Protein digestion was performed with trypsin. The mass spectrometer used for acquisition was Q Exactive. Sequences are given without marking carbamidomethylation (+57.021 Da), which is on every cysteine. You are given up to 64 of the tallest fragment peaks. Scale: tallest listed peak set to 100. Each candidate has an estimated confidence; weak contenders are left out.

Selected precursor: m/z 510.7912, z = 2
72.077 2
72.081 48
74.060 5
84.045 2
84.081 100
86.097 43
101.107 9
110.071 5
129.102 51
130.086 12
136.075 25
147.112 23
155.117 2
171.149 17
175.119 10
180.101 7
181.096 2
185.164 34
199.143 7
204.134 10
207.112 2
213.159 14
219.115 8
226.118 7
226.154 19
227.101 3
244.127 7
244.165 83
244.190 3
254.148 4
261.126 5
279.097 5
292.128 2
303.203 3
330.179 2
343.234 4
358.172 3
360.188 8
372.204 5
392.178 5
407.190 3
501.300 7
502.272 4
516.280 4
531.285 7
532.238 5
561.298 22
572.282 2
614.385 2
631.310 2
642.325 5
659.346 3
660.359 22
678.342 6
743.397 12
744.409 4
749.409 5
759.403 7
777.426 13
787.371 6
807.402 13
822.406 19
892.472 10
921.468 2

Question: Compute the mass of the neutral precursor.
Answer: First m/z − 1.00728, then × 2: 1019.568 Da.

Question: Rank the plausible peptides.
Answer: KDYLGTVPK (confidence 99%)

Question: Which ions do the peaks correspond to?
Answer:
147.112 y(1)
244.165 y(2)
343.234 y(3)
501.300 y(5)
614.385 y(6)
892.472 y(8)
244.127 b(2)
407.190 b(3)
678.342 b(6)
129.102 y(1)-H2O
130.086 y(1)-NH3
226.154 y(2)-H2O
226.118 b(2)-H2O
227.101 b(2)-NH3
759.403 b(7)-H2O
101.107 a(1)
502.272 p-NH3++
392.178 internal DYL
72.081 immonium V
74.060 immonium T
84.081 immonium K-NH3
86.097 immonium L/I
136.075 immonium Y

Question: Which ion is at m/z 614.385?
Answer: Peak at m/z 614.385, assigned y(6): the last 6 residues (LGTVPK), charge 1+.